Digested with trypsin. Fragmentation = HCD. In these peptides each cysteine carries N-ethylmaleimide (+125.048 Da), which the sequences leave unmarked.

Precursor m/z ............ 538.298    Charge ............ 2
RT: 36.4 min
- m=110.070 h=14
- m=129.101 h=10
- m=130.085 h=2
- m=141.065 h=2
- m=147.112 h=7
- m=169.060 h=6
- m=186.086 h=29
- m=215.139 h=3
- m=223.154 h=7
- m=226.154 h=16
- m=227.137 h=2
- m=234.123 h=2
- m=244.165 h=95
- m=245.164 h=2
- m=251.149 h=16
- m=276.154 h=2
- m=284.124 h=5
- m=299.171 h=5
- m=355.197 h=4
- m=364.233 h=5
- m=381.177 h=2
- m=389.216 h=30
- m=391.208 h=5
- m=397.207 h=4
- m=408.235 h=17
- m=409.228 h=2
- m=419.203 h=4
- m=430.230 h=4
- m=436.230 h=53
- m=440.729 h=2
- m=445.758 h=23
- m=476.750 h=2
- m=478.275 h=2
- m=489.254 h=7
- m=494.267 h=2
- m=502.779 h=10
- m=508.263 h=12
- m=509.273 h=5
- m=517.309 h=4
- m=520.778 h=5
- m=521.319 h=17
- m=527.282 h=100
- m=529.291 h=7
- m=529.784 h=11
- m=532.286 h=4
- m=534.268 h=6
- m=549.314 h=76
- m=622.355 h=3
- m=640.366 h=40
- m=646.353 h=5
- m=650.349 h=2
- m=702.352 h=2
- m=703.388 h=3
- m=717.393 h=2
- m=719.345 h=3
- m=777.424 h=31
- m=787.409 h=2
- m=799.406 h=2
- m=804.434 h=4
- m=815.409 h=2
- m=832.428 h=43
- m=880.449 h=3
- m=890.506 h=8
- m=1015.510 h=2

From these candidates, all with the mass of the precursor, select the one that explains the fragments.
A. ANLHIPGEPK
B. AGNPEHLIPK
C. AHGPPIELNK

ANLHIPGEPK, labeled A.

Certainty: firm, 99%
Ion assignments: 527.282 is y5, 244.165 is y2, 549.314 is b5, 436.230 is b4, 832.428 is b8, 640.366 is y6, 777.424 is y7, 389.216 is y7 2+, 186.086 is b2, 445.758 is y8 2+, 521.319 is a5, 408.235 is a4, 251.149 is int. LH, 226.154 is y2-H2O, 110.070 is immonium H, 529.784 is precursor-NH3 2+, 502.779 is y9 2+, 129.101 is y1-H2O, 890.506 is y8, 147.112 is y1, 223.154 is int. LH-CO, 529.291 is precursor-H2O 2+, 169.060 is b2-NH3, 364.233 is int. LHI, 284.124 is int. PGE, 509.273 is y5-H2O, 299.171 is b3, 532.286 is b5-NH3, 355.197 is y3-H2O, 397.207 is int. IPGE, 430.230 is y4, 804.434 is a8, 419.203 is b4-NH3, 622.355 is y6-H2O, 703.388 is b7, 494.267 is y9-NH3 2+, 815.409 is b8-NH3, 130.085 is y1-NH3, 381.177 is int. PGEP, 478.275 is int. NLHI, 227.137 is y2-NH3